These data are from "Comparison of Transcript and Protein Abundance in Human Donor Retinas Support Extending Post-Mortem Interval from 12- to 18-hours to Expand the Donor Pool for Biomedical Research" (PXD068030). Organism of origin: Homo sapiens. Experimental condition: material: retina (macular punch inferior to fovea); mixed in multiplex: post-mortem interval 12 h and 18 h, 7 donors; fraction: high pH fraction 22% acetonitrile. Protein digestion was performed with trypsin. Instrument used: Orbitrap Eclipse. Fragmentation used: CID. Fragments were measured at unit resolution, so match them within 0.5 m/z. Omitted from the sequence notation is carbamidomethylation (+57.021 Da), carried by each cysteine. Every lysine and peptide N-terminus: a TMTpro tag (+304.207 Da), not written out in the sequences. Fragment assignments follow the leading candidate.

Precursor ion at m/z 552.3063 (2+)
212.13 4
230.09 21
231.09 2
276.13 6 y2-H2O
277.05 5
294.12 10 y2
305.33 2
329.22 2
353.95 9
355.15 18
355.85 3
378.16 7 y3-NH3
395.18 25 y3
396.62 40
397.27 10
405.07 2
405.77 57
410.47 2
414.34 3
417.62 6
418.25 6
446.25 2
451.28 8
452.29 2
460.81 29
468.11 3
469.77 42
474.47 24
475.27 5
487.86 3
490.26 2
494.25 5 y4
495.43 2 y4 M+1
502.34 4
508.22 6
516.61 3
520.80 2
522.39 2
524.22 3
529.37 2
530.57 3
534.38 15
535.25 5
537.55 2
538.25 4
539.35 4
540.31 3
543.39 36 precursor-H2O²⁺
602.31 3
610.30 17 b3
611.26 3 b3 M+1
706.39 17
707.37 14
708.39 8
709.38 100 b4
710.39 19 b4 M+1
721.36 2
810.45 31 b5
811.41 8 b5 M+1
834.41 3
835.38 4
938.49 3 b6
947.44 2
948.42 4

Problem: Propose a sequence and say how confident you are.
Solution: YAAVTQF
Confidence: confident, 99%

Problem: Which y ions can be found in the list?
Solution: y2, y3 and y4.

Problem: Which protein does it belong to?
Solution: Puromycin-sensitive aminopeptidase-like protein (NPEPPSL1, A6NEC2), residues 173 to 179 (not unique: other genes encoding it, 1).

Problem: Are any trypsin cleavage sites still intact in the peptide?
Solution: The peptide contains none.